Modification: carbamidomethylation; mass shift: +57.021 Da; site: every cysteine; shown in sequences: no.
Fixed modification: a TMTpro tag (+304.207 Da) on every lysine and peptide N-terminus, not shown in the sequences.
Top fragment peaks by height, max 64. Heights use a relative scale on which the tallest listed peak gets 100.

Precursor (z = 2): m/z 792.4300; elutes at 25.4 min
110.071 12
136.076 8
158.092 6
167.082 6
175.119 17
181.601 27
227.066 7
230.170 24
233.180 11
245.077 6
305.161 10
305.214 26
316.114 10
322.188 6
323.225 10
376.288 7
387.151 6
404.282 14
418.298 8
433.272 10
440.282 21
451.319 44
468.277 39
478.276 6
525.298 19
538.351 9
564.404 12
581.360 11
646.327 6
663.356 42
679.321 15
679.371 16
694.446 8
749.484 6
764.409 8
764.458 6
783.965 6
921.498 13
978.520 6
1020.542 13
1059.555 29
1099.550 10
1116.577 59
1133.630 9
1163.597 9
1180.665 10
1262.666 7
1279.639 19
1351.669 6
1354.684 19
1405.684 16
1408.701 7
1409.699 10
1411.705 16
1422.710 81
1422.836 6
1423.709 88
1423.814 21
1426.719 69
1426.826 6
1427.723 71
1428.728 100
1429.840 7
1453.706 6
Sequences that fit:
#1 YGPGIEGQGVFR, very high
Modifications: only the fixed ones
Precursor mass error: +1.7 ppm
Share of listed intensity explained: 29%
Backbone bonds with an ion: 9 of 11
Residues whose order the peaks leave open: P3-G4, I5-E6
Assigned peaks: imm Y (136.076) | y1-17 (158.092) | y1 (175.119) | y2-17 (305.161) | cleaved tag (305.214) | y2 (322.188) | a1 (440.282) | b1 (468.277) | y4 (478.276) | b2 (525.298) | y6-17 (646.327) | y6 (663.356) | b4 (679.371) | b6 (921.498) | b7 (978.520) | y10 (1059.555) | y11-17 (1099.550) | y11 (1116.577) | b9 (1163.597) | b10 (1262.666)

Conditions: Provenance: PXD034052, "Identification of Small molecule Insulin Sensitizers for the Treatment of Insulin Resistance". Organism of origin: Mus musculus. The study develops a luminescence-based high-throughput assay for GLUT4 translocation and identifies a small-molecule insulin sensitizer that acts through Unc119 proteins, independently of PPAR. Proteomics samples were TMTpro 16-plex labelled, pooled and fractionated, so each run holds a mix of conditions. The sample: multiplex: pooled TMTpro-16plex channels of mixed experimental conditions. For digestion, trypsin was used. Fragmentation: HCD; instrument: Orbitrap Eclipse.